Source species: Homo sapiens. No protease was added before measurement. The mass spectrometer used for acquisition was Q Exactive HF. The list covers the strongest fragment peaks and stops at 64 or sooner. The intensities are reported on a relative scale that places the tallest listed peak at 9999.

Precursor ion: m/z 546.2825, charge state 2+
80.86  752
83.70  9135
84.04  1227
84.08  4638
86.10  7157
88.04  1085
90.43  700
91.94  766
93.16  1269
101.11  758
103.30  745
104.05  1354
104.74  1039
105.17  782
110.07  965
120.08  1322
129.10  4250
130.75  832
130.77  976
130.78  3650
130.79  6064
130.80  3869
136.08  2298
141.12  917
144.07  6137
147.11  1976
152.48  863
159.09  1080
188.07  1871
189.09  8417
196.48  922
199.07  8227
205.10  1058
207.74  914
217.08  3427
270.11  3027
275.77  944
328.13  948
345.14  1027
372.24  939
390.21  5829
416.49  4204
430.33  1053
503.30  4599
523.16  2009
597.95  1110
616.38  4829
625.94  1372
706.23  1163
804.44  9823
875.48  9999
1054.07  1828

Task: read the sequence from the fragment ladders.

The neutral mass calculated from the precursor m/z 546.2825 and charge 2+ is 1090.550 Da.

y series, C-terminal residue first, counted from water plus a proton (19.018):
y1 147.11: +128.09 = K
y3 390.21: +243.10 = possibly D + Q, or E + N, or G + W
y4 503.30: +113.09 = L/I
y5 616.38: +113.08 = L/I
y7 804.44: +188.06 = possibly G + M, or S + T
y8 875.48: +71.04 = A
The gap from the last y ion to the whole peptide (MH+) is 216.08, which corresponds to possibly C + L/I, or D + T, or E + S

b series from the N-terminal end, starting value H+ (1.007):
b2 217.08: +216.07 = possibly D + T, or E + S
b? 345.14: +128.06 = possibly Q, or A + G

Joining the ladders at b 345.14 and y 804.44: 57.01 = G
Joining the ladders at b 345.14 and y 616.38: 131.05 = M

Combined: [216.07]AGMLL[243.10]K. These steps give only the mass of each gap. Mass does not tell L from I, so L stands for either.

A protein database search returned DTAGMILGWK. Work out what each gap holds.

- DT: calculated 216.075, observed 216.07
- GW: calculated 243.101, observed 243.10
The peptide's calculated mass is 1090.548 Da.

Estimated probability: 99%
Labelled peaks:
- y1, 147.11
- y3, 390.21
- y4, 503.30
- y5, 616.38
- y7, 804.44
- y8, 875.48
- b2, 217.08
- b4, 345.14
- y1-H2O, 129.10
- b2-H2O, 199.07
- b3-H2O, 270.11
- a1, 88.04
- a2, 189.09
- imm. K-NH3, 84.08
- imm. L/I, 86.10
- imm. K, 101.11
- imm. M, 104.05
- imm. W, 159.09